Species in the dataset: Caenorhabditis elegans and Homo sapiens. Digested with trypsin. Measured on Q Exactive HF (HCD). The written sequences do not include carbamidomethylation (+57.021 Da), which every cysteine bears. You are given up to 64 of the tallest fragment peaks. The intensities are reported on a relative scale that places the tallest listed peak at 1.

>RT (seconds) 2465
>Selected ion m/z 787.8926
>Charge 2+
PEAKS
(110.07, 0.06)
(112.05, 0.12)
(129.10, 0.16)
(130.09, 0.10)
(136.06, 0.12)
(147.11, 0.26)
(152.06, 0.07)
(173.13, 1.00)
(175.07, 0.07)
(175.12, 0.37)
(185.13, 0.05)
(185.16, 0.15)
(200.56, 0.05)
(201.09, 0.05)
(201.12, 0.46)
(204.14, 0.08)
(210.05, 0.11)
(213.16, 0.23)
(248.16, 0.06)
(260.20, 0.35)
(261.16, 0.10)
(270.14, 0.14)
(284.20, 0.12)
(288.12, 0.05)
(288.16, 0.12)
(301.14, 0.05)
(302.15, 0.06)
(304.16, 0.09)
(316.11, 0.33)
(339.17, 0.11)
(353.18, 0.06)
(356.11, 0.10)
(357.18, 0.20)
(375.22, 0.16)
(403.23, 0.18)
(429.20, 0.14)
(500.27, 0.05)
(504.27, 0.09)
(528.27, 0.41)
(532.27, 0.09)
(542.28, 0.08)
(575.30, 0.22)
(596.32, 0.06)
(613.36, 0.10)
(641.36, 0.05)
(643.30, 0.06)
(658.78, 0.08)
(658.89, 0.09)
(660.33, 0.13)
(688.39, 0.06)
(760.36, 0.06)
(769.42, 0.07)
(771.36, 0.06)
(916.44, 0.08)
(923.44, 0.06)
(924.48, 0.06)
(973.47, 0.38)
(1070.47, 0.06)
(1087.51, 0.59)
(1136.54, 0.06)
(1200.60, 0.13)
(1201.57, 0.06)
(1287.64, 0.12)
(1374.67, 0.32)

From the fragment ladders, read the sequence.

The 2+ precursor at m/z 787.8926 corresponds to a neutral mass of 1573.771 Da.

Stepping through the y ions from the C-terminus, beginning from water plus a proton (19.018):
y1 175.12: +156.10 = R
y2 304.16: +129.04 = E
y3 403.23: +99.07 = V
y4 532.27: +129.04 = E
y5 660.33: +128.06 = Q
y7 916.44: +256.11 = a gap consistent with Q + Q
y8 973.47: +57.03 = G
y9 1087.51: +114.04 = N
y10 1200.60: +113.09 = L/I
y11 1287.64: +87.04 = S
y12 1374.67: +87.03 = S
How far from the last y ion to MH+? 200.11 = perhaps L/I + S, or T + V (order unknown)

b series from the N-terminal end, starting value H+ (1.007):
b2 201.12: +200.11 = perhaps L/I + S, or T + V (order unknown)
b3 288.16: +87.04 = S

What the steps support is <200.11>SSLNG<256.11>QEVER; they leave the rest open. Read L as L or I.

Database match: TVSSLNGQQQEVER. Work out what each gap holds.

- TV: calculated 200.116, observed 200.11
- QQ: calculated 256.117, observed 256.11
The whole peptide comes to 1573.770 Da, against 1573.771 measured.

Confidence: 0.99
Ions assigned: 173.13 (a2), 175.07 (internal SS), 175.12 (y1), 201.12 (b2), 270.14 (b3-H2O), 288.16 (b3), 304.16 (y2), 357.18 (b4-H2O), 403.23 (y3), 532.27 (y4), 643.30 (y5-NH3), 660.33 (y5), 771.36 (y6-NH3), 916.44 (y7), 973.47 (y8), 1070.47 (y9-NH3), 1087.51 (y9), 1200.60 (y10), 1287.64 (y11), 1374.67 (y12)